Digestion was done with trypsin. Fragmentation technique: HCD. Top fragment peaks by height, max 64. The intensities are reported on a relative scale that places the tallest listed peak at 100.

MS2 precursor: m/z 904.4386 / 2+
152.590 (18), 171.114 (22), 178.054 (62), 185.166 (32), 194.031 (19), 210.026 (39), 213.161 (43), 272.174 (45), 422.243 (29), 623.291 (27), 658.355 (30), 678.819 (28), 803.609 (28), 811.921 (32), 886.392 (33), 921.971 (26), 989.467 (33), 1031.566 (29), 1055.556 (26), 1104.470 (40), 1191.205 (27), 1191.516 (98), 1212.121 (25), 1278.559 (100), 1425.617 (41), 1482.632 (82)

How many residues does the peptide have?
Length: 17 residues.

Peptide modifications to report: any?
Modifications to report: none.

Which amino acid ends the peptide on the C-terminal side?
Arginine [R].

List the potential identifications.
VLLGFSSDESDVEASPR
Posterior probability: 99%

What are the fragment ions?
y2 = 272.174, y6 = 658.355, y9 = 989.467, y10 = 1104.470, y11 = 1191.516, y12 = 1278.559, y13 = 1425.617, y14 = 1482.632, b2 = 213.161, a2 = 185.166, internal LG = 171.114

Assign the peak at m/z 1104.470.
The signal at m/z 1104.470 is annotated y10: the last 10 residues (DESDVEASPR), charge 1+.

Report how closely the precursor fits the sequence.
The theoretical value, m/z 904.4391, yields a relative error of -0.5 ppm.

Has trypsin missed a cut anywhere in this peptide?
Missed cleavages: none.

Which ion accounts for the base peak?
The ion observed at m/z 1278.559 is y12. It represents the last 12 residues (SSDESDVEASPR), charge 1+.